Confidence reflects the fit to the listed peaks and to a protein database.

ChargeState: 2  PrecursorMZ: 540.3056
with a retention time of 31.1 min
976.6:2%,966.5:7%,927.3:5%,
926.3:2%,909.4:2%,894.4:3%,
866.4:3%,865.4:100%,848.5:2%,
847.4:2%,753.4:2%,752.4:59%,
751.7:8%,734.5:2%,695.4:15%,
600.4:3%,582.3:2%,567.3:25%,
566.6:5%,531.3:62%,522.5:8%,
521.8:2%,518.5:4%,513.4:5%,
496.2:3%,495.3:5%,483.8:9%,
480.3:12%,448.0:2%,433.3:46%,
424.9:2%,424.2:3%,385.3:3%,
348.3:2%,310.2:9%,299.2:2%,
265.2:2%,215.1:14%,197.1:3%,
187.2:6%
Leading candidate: ITIGQSPTEK(+6.02) 0.99
PTMs: a heavy SILAC label on K10; Formula: C40[13C]6H80N12O17; Monoisotopic mass: 1078.5966 Da; Precursor mass error: +0.1 ppm; Matched intensity: 88%; Bonds covered: 6 of 9; From protein: C-1-tetrahydrofolate synthase, cytoplasmic (Mthfd1, Q922D8); Location: 544-553; Organism: Mus musculus; Neutral mass: 1078.597 Da; Order taken from the database: P7-K10
Fragment matches:
976.6:2% = ?,966.5:7% = y9,927.3:5% = ?,
926.3:2% = ?,909.4:2% = b9-H2O,894.4:3% = ?,
866.4:3% = y8 isotope,865.4:100% = y8,848.5:2% = ?,
847.4:2% = y8-H2O,753.4:2% = y7 isotope,752.4:59% = y7,
751.7:8% = ?,734.5:2% = ?,695.4:15% = y6,
600.4:3% = b6,582.3:2% = ?,567.3:25% = y5,
566.6:5% = ?,531.3:62% = prec-H2O++,522.5:8% = ?,
521.8:2% = ?,518.5:4% = ?,513.4:5% = b5,
496.2:3% = ?,495.3:5% = b5-H2O,483.8:9% = y9++,
480.3:12% = y4,448.0:2% = ?,433.3:46% = y8++,
424.9:2% = ?,424.2:3% = y8-H2O++,385.3:3% = b4,
348.3:2% = ?,310.2:9% = b3-H2O,299.2:2% = ?,
265.2:2% = y2-NH3,215.1:14% = b2,197.1:3% = b2-H2O,
187.2:6% = a2

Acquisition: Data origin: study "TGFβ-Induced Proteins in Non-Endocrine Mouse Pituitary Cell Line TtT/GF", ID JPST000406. The biological material was derived from Mus musculus. Sample details: strain: TtT/GF; material: cultured cells; silac mix: vehicle (light) and SB431542 TGFβ receptor I inhibitor (heavy); fraction: fraction 11. The proteins were cleaved with trypsin. MS/MS acquired on LTQ Orbitrap. Fragment tolerance: 0.5 m/z.